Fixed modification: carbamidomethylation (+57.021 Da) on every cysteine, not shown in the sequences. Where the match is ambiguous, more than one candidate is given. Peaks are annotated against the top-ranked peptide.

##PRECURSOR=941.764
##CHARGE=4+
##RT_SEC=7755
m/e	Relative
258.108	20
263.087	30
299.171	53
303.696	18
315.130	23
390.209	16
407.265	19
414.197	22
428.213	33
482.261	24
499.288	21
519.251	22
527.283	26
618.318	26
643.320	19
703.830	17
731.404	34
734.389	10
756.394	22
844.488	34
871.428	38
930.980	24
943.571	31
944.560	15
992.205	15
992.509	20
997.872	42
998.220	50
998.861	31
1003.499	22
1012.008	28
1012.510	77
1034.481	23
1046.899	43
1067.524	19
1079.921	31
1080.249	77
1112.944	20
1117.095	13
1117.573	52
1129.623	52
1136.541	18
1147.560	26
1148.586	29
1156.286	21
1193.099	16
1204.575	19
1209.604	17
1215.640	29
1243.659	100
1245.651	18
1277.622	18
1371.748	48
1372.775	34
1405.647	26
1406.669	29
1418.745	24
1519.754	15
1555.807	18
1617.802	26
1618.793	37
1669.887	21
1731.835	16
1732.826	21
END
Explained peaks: y3 390.209 | y4 519.251 | y5 618.318 | y6 731.404 | y7 844.488 | y10 1129.623 | y11 1243.659 | y12 1371.748 | y28^3+ 997.872 | y29^3+ 1046.899 | y30^3+ 1079.921 | y31^3+ 1112.944 | b3 299.171 | b4 428.213 | b5 527.283 | b7-NH3 756.394 | a5 499.288 | internal-GQE 315.130 | internal-GQEV 414.197 | y30^3+ isotope 1080.249
Peptide candidates:
1) LGQEVVFPGVTRGEQLEAAINALKNGEVLLVENTR	highly likely, 90%
From protein: Phosphoglycerate kinase (pgk, A0AAX1K193); Position in protein: 85-119

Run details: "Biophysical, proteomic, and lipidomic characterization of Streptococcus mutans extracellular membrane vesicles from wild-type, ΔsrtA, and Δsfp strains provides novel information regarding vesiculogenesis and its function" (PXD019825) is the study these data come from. The sample comes from Streptococcus mutans serotype C. The protein sample was treated with trypsin for digestion. Run on Q Exactive HF.